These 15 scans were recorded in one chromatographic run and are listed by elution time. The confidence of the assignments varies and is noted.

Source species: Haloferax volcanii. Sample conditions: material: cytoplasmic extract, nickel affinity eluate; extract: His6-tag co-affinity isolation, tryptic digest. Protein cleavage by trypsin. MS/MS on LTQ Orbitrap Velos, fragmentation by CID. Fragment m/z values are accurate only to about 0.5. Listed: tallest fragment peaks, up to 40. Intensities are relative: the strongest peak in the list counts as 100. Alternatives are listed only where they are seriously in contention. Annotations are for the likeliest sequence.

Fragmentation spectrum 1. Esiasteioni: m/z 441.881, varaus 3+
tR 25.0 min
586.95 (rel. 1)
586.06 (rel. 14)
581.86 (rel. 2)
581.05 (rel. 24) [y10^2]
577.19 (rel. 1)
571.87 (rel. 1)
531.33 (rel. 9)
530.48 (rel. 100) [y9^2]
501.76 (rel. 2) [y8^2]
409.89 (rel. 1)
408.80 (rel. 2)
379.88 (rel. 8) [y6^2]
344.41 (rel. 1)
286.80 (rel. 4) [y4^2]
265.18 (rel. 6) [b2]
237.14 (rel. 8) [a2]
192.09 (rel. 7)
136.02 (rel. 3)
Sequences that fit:
1) YTGEDADQLRR | 0.99
Cleavages seen: 5 of 10 | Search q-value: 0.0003 | Order not shown by the fragments: E4-D5, A6-D7, Q8-R11

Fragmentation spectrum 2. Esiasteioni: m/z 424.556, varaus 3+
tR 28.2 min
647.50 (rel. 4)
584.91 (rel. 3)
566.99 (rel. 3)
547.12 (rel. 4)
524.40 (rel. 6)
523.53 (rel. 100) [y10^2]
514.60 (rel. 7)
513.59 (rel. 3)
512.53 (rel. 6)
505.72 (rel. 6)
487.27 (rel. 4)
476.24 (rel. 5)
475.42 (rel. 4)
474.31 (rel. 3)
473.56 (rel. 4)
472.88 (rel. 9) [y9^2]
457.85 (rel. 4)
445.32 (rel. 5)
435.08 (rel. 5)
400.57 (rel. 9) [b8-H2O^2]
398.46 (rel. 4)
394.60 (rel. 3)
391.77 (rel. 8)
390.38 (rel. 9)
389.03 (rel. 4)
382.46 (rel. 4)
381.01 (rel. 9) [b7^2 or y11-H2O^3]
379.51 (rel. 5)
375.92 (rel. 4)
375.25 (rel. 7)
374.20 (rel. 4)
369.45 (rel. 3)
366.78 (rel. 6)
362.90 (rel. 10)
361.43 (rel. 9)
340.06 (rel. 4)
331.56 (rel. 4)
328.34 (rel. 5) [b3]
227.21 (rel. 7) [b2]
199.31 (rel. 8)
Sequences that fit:
1) LITTMSNGAHAR | 0.90
Cleavages seen: 2 of 11 | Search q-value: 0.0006 | Order not shown by the fragments: T4-R12

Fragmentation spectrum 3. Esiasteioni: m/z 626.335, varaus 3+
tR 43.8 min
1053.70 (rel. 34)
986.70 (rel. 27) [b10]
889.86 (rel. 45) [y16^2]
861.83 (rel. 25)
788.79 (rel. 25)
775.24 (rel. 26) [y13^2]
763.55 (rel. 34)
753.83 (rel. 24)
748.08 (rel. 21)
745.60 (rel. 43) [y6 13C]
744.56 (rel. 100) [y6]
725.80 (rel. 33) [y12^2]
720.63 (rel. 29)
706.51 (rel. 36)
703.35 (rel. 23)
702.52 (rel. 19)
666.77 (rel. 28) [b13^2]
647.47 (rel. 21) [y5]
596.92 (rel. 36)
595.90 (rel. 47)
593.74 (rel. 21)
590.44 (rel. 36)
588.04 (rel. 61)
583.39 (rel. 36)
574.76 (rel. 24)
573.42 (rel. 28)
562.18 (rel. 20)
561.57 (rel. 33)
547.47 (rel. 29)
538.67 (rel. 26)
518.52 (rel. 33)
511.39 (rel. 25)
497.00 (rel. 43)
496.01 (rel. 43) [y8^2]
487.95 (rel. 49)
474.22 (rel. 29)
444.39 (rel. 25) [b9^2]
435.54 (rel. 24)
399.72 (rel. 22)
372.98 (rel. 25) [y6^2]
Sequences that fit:
1) VGATVSRTDVFPTEKNR | 0.99
Cleavages seen: 8 of 16 | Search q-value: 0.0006 | Order not shown by the fragments: G2-T4, S6-D9, E14-R17

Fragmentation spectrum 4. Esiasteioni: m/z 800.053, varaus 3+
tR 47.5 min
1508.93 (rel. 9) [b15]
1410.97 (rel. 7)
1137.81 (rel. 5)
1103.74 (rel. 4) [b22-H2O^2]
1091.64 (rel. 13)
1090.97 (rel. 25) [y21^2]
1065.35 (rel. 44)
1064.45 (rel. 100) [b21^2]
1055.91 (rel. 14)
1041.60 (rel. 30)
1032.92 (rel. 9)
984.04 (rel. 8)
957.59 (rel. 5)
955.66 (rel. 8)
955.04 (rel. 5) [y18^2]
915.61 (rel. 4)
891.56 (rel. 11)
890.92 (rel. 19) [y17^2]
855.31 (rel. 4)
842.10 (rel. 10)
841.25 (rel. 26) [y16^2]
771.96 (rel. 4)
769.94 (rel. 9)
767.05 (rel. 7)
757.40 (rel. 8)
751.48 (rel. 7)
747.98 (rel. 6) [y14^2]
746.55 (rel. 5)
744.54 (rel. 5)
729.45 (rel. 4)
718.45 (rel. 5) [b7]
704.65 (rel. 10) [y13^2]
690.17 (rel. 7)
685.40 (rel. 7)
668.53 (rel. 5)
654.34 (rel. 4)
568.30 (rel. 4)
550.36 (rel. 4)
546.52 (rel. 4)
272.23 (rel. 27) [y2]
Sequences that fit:
1) AM(ox)VDGEVSVSPLAVHHGHATDPR | 0.90
Cleavages seen: 8 of 22 | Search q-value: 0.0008 | Order not shown by the fragments: A1-M2, V3-G5, S8-V9, P11-H15, H16-D21, P22-R23

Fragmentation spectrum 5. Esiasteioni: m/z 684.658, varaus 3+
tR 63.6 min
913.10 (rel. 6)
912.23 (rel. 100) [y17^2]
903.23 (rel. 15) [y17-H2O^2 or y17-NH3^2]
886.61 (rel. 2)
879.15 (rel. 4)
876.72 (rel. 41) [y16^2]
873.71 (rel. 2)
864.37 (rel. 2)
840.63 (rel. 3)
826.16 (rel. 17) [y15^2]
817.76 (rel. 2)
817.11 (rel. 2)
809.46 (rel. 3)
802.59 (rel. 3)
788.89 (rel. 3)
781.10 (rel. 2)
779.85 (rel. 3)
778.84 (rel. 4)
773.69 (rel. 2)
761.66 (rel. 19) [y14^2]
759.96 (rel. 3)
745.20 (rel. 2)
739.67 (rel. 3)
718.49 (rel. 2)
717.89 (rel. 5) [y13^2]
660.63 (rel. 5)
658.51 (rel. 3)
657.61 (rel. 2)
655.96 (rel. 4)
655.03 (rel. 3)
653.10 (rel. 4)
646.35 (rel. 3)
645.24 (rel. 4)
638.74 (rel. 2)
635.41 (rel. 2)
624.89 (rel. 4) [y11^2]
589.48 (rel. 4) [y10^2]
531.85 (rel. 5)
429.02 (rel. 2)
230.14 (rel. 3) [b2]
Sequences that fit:
1) TQATESDAADAEAFRAELR | 0.99
Cleavages seen: 7 of 18 | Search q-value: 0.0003 | Order not shown by the fragments: T1-Q2, D7-A8, D10-R19

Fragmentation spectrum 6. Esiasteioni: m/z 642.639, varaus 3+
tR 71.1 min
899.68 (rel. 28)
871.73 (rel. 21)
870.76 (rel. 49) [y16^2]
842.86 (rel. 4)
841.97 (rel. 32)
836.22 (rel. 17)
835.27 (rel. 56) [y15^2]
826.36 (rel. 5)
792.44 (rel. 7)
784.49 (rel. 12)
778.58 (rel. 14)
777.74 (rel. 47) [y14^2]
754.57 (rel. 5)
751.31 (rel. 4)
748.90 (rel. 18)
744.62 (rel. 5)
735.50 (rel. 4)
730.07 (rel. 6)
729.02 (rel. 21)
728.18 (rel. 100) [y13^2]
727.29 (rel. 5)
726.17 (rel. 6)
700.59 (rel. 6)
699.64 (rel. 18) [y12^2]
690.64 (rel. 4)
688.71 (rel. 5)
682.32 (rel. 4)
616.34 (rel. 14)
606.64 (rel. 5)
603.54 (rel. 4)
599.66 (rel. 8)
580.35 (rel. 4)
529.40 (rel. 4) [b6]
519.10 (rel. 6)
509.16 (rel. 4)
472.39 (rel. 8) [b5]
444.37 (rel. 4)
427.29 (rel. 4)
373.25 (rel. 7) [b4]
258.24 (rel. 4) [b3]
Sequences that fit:
1) DAADVGGFETGSM(ox)VLERR | 0.90
Cleavages seen: 5 of 17 | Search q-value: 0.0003 | Order not shown by the fragments: D1-A2, G7-R18

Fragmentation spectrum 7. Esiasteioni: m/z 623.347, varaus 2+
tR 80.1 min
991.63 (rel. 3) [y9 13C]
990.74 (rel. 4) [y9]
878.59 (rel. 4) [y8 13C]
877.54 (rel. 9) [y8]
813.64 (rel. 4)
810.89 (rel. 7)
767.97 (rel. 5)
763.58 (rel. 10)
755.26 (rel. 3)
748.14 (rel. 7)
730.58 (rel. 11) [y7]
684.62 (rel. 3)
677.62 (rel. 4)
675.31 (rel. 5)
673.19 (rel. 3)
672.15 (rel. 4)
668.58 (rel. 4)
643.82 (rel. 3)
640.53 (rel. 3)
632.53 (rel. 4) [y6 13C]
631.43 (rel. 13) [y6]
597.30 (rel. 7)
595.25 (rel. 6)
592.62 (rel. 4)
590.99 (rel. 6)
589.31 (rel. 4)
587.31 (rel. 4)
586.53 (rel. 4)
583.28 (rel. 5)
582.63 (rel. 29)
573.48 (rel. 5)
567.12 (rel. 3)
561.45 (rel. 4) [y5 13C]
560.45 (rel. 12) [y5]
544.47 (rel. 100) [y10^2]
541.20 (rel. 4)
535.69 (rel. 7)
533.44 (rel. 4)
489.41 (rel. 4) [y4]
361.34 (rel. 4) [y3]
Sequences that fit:
1) GTPIM(ox)VAAQTLK | 0.99
Cleavages seen: 8 of 11 | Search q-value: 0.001 | Order not shown by the fragments: G1-T2, T10-K12

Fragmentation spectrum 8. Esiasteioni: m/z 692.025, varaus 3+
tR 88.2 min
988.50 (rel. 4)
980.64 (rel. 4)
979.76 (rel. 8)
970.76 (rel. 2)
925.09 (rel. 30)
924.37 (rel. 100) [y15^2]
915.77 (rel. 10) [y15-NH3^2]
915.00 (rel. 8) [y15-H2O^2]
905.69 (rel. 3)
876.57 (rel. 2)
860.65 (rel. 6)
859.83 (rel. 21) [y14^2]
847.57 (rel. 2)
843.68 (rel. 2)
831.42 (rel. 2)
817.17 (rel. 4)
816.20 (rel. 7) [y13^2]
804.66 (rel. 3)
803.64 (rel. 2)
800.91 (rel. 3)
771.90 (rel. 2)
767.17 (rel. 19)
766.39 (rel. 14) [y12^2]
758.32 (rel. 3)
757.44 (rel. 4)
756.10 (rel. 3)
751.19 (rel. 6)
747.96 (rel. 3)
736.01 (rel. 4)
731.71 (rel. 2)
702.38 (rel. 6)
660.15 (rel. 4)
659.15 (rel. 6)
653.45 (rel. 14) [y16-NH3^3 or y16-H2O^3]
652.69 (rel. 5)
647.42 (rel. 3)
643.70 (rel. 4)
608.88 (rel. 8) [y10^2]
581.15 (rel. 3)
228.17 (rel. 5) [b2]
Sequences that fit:
1) VQESVEWPLTTPEKFQR | 0.99
Cleavages seen: 5 of 16 | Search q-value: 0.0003 | Order not shown by the fragments: V1-Q2, E6-W7, P8-R17

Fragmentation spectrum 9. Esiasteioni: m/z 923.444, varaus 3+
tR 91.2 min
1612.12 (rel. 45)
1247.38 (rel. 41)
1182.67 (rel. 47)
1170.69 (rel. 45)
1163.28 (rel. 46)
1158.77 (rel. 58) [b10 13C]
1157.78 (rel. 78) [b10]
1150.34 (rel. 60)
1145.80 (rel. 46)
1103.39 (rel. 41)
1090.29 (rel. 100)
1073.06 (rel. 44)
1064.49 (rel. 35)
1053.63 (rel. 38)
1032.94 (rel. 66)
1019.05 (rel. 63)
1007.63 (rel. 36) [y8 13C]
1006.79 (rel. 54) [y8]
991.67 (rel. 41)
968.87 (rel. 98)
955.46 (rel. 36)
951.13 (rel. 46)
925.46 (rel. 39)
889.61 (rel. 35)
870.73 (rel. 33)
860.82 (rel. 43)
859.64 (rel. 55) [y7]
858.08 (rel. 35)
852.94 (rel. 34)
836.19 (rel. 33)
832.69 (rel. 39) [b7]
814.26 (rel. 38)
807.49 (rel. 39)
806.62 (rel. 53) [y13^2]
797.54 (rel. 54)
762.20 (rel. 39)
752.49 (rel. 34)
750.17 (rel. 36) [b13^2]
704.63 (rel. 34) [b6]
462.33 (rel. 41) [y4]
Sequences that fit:
1) YIEGKLKPDIPEDTYM(ox)SFYPMSK | 0.80
2) YIEGKLKPDIPEDTYMSFYPM(ox)SK | 0.10

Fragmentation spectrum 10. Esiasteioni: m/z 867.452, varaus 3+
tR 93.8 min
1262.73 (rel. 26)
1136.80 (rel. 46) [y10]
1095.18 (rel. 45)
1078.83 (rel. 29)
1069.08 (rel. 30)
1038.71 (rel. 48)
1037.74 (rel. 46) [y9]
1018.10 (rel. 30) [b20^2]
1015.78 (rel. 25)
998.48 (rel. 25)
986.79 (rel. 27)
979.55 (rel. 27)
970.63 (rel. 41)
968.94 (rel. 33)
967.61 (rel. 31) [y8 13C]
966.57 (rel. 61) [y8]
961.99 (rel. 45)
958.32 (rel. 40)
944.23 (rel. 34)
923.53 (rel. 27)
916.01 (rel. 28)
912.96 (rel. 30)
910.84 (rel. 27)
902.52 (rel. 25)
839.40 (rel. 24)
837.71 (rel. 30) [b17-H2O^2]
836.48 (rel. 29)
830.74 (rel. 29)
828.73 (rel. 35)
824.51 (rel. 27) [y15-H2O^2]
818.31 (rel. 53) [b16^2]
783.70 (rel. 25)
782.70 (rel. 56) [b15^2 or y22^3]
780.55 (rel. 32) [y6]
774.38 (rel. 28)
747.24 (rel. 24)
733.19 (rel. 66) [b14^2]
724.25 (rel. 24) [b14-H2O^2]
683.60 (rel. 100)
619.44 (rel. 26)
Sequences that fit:
1) VRDLGGTVHSVDEVVAGETLVEYR | 0.90
Cleavages seen: 5 of 23 | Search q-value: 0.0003 | Order not shown by the fragments: V1-V14, G17-E18, T19-L20, V21-R24

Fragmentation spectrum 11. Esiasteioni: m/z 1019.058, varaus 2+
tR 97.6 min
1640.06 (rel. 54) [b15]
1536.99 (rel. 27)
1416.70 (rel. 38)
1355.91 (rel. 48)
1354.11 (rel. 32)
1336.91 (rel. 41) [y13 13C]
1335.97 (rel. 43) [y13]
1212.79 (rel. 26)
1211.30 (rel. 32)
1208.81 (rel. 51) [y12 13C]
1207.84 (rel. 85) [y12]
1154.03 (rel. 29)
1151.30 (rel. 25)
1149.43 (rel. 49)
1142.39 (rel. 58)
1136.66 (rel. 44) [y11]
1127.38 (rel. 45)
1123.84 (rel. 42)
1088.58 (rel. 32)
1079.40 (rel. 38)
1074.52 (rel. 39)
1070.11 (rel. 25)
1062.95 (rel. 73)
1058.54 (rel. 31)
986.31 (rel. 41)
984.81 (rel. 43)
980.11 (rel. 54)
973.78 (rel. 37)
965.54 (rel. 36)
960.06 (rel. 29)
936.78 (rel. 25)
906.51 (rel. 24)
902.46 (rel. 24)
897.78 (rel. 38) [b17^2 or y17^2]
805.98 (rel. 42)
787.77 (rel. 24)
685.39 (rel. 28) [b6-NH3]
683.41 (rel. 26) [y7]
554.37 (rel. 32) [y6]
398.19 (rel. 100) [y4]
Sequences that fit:
1) NQMQSLKALQLVEGVPGPK | 0.90
Cleavages seen: 6 of 18 | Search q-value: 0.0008 | Order not shown by the fragments: N1-L6, L9-V12, G14-V15, P16-K19

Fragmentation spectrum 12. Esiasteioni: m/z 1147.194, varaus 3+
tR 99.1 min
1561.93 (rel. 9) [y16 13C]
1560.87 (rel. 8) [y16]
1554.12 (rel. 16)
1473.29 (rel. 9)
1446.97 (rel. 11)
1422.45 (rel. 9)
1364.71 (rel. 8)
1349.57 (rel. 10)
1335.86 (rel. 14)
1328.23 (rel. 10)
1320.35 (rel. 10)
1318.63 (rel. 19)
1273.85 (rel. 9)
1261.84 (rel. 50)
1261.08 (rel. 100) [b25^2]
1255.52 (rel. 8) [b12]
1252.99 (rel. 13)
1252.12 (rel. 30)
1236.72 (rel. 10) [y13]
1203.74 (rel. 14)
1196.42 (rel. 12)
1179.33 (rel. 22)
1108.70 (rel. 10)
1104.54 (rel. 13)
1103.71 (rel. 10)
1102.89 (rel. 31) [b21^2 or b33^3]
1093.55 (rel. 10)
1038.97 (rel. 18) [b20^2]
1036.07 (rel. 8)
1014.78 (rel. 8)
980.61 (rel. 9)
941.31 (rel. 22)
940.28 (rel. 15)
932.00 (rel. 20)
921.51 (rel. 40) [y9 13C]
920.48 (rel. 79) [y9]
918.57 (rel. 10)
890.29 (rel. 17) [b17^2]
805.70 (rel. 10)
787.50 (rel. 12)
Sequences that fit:
1) VHLFDTATGEAISHGIETPVQTSGAPGTEAESDD | 0.60

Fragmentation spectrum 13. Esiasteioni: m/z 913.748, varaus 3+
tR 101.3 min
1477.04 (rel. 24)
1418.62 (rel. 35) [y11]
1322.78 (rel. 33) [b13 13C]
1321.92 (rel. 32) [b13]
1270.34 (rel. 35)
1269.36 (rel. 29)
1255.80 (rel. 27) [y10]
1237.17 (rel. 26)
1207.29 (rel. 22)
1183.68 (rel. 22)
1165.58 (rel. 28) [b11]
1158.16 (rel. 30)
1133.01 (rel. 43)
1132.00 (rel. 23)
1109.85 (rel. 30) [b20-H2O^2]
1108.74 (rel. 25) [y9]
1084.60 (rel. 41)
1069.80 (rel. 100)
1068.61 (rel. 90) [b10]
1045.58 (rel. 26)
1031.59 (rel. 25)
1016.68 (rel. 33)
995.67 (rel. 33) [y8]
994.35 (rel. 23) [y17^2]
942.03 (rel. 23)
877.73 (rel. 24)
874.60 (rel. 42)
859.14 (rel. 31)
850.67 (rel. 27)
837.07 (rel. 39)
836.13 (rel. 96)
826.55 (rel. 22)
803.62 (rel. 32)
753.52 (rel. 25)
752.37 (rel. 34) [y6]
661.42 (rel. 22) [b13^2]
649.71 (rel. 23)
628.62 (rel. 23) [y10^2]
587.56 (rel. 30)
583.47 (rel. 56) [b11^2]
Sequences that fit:
1) (ac)-AAERPADAEDPVGYFLQDM(ox)TYHGK | 0.90
Cleavages seen: 8 of 23 | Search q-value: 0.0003 | Order not shown by the fragments: A1-D7, A8-D10, V12-G13, Q17-D18, M19-K24

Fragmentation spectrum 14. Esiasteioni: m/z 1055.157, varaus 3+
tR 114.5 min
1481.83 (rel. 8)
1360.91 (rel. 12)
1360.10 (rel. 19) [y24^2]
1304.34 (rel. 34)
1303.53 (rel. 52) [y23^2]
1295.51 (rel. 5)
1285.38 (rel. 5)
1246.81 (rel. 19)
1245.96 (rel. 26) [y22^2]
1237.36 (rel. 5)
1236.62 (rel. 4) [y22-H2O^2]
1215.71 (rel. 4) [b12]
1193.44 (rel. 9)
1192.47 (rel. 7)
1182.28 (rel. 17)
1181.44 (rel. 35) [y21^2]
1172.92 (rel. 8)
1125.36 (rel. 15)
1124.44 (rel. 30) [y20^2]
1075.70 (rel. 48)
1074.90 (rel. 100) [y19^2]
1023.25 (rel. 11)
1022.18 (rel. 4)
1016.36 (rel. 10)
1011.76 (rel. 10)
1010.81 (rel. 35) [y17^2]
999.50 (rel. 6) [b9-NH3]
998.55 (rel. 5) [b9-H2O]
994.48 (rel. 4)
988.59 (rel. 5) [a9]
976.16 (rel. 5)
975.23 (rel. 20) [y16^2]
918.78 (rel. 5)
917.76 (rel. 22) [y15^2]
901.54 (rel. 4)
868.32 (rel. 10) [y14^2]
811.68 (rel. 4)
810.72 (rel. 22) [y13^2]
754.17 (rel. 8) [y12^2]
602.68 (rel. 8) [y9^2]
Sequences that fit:
1) TTDQLDENVGAADVDISTDQWERIMNAR | 0.90
Cleavages seen: 13 of 27 | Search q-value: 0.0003 | Order not shown by the fragments: T1-Q4, G10-A11, S17-D19, Q20-R28

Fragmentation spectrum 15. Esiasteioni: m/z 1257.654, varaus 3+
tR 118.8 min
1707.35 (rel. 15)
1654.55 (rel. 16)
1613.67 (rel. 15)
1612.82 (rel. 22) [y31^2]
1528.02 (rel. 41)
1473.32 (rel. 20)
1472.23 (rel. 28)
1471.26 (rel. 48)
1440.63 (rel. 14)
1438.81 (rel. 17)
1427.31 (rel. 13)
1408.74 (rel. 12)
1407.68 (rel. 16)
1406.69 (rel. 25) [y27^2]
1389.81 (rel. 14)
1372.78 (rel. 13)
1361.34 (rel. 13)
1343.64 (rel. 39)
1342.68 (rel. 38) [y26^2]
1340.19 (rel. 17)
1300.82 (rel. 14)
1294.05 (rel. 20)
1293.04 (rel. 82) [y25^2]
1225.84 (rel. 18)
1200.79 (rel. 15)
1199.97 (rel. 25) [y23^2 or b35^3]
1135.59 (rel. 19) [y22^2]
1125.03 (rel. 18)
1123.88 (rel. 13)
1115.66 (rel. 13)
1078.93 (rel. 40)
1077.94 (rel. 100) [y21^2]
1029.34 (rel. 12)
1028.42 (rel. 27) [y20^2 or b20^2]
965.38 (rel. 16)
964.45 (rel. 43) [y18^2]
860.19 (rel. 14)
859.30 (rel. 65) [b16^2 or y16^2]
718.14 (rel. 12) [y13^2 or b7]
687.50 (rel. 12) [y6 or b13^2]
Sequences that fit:
1) SLAEM(ox)GLIEKVGEEDVGAPIPANVYALTAEGERVAR | 0.90
Cleavages seen: 7 of 35 | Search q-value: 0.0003 | Order not shown by the fragments: S1-M5, G6-E9, G12-E14, V16-A18, P19-R36